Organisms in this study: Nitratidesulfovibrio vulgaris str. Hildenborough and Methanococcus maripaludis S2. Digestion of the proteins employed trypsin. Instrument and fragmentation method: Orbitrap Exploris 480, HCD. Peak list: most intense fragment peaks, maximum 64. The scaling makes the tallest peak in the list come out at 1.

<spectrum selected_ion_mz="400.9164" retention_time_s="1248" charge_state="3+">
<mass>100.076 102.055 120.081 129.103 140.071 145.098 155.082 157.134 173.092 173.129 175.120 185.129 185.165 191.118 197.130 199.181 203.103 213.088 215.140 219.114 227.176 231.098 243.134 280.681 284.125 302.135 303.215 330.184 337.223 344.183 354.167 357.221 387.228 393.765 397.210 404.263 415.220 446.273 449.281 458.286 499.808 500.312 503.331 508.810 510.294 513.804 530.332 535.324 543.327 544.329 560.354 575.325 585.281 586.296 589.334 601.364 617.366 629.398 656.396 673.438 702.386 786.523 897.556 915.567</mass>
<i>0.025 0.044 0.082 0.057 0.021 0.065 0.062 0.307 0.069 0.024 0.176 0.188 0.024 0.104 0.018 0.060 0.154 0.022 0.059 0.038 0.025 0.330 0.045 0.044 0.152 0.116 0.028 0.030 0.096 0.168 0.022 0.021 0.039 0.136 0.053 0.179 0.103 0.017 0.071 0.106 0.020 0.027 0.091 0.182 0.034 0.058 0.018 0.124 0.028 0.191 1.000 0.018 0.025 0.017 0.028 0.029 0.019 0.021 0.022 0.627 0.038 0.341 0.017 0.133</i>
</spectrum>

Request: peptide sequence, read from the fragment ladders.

Charge 3+ and m/z 400.9164 put the neutral mass of the precursor at 1199.727 Da.

Reading from the C-terminal end, the y series starts at water plus a proton (19.018):
y1 175.120: +156.102 = R
y2 303.215: +128.095 = K
y3 404.263: +101.048 = T
y4 503.331: +99.068 = V
y5 560.354: +57.023 = G
y6 673.438: +113.084 = L/I
y7 786.523: +113.085 = L/I
y8 915.567: +129.044 = E
Delta mass, final y ion to intact peptide (MH+): 285.17 = possibly V + W (order not shown)

The b ladder begins at 1.007 (a proton) and is read from the N-terminus:
b2 185.129: +184.122 = possibly A + L/I (order not shown)
b4 415.220: +230.091 = possibly E + T, or M + V (order not shown)

From b 185.129, y 915.567 and the neutral mass: 101.05 = T

The steps fix {184.122}TELLGVTKR, where a mass stands for residues that they leave open. L stands for leucine or isoleucine, which have the same mass.

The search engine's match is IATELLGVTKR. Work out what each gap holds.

IA weighs 184.121, for the gap of 184.122.
Calculated mass 1199.724 Da; observed 1199.727 Da.

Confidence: 99%
Identified fragments:
E immonium: 102.055
internal-AT-CO: 145.098
internal-AT-H2O: 155.082
a2: 157.134
internal-AT: 173.092
y1: 175.120
b2: 185.129
internal-LL-CO: 199.181
internal-TE-CO: 203.103
internal-TE-H2O: 213.088
internal-EL-CO: 215.140
internal-LL: 227.176
internal-TE: 231.098
internal-EL: 243.134
y5++: 280.681
internal-ATE-H2O: 284.125
internal-ATE: 302.135
y2: 303.215
y6++: 337.223
internal-TEL: 344.183
a4: 387.228
y7++: 393.765
b4-H2O: 397.210
y3: 404.263
b4: 415.220
y8-H2O++: 449.281
y8++: 458.286
y9-H2O++: 499.808
y4: 503.331
y9++: 508.810
b5-H2O: 510.294
y10-H2O++: 535.324
y5-NH3: 543.327
y10++: 544.329
y5: 560.354
y6: 673.438
y7: 786.523
y8-H2O: 897.556
y8: 915.567